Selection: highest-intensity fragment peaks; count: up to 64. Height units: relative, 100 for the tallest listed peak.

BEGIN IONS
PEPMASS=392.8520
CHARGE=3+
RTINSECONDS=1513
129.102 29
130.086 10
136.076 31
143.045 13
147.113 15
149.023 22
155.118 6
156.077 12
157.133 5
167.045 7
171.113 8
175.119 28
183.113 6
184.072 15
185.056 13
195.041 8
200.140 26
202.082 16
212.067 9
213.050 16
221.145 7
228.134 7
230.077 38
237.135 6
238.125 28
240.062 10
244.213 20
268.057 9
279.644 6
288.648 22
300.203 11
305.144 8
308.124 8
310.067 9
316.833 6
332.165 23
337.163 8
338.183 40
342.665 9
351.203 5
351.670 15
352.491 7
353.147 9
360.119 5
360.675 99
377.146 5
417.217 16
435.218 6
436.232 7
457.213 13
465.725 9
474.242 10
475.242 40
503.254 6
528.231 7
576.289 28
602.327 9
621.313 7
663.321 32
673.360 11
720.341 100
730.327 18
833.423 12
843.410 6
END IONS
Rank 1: NDNLGSTHYR
Assignment confidence: firm, 99%
Alternative assignments: none close
Formula: C48H73N17O18; Explained intensity: 62%; Bonds covered: 8 of 9; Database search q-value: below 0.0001; From protein: C2 domain containing protein (EHI_059860, C4M344); Taxon: Entamoeba histolytica
Fragment ions: Imm-Y at 136.08; internal LG at 171.11; y1 at 175.12; internal NL-CO at 200.14; a2 at 202.08; b2-H2O at 212.07; b2-NH3 at 213.05; internal NL at 228.13; b2 at 230.08; y3^2 at 238.13; y4-H2O^2 at 279.64; y4^2 at 288.65; y5^2 at 332.17; y2 at 338.18; y6-H2O^2 at 351.67; y6^2 at 360.68; y7^2 at 417.22; y8-NH3^2 at 465.73; y8^2 at 474.24; y3 at 475.24; y4 at 576.29; y5 at 663.32; y6 at 720.34; y7 at 833.42

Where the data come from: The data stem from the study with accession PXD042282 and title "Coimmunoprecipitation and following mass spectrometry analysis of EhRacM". In terms of species, the sample is from Entamoeba histolytica HM-1:IMSS. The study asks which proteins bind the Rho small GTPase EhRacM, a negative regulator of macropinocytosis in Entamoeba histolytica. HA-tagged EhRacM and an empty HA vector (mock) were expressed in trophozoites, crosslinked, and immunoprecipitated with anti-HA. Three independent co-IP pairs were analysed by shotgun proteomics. Protein digestion was performed with trypsin. Which instrument? Orbitrap Fusion Lumos.